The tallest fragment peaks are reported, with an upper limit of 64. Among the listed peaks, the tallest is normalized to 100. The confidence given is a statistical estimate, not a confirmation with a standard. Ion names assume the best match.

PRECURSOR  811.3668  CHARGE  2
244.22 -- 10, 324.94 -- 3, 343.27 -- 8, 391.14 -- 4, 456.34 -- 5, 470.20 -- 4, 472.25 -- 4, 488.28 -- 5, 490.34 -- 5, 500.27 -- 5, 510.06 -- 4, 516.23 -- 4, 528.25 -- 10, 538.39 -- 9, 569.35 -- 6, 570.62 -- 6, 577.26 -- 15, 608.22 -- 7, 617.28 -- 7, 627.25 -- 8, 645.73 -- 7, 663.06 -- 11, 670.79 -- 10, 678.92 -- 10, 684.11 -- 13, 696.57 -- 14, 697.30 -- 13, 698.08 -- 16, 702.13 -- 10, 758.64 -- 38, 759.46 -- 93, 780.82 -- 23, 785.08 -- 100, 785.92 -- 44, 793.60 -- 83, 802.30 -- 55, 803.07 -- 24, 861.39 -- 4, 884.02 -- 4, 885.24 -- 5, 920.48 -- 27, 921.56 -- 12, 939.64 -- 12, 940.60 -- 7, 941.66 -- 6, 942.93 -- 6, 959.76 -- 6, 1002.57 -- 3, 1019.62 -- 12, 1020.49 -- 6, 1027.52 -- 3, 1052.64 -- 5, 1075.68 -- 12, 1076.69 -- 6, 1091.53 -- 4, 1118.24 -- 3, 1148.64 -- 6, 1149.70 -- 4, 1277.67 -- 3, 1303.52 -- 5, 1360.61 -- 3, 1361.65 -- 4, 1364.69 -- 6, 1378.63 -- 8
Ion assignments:
y2	244.22
y3	343.27
b4-H2O	456.34
y4-H2O	472.25
y4	490.34
y5	577.26
b6-H2O	684.11
b6	702.13
prec-H2O++	802.30
y8	920.48
y8 isotope	921.56
y9-NH3	1002.57
y9	1019.62
y9 isotope	1020.49
b9-H2O	1027.52
y10	1148.64
y10 isotope	1149.70
y11	1277.67
b12-H2O	1360.61
y12	1364.69
b12	1378.63
Putative peptide: E[Carbamidomethyl]ASEEVDDLSM[Oxidation]VPK - low or [Carbamidomethyl]-EASEEVDDLSM[Oxidation]VPK - very low

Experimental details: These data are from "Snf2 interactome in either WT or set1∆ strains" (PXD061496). The sample comes from Saccharomyces cerevisiae. The study asks whether the histone H3K4 methyltransferase complex SET1C/COMPASS interacts with and methylates the SWI/SNF remodeler subunit Snf2 in vivo. GFP-tagged Snf2 was affinity-purified with GFP nanobodies from wild-type and set1 deletion yeast strains (three biological replicates each, plus untagged controls), and co-purifying proteins and modifications were identified by LC-MS/MS. Sample conditions: material: Snf2-GFP affinity purification; extract: GFP nanobody pull-down, in-gel trypsin digest. Protease for the digest: trypsin. The data come from Orbitrap Fusion. The fragment scans are low resolution (about ±0.5 m/z).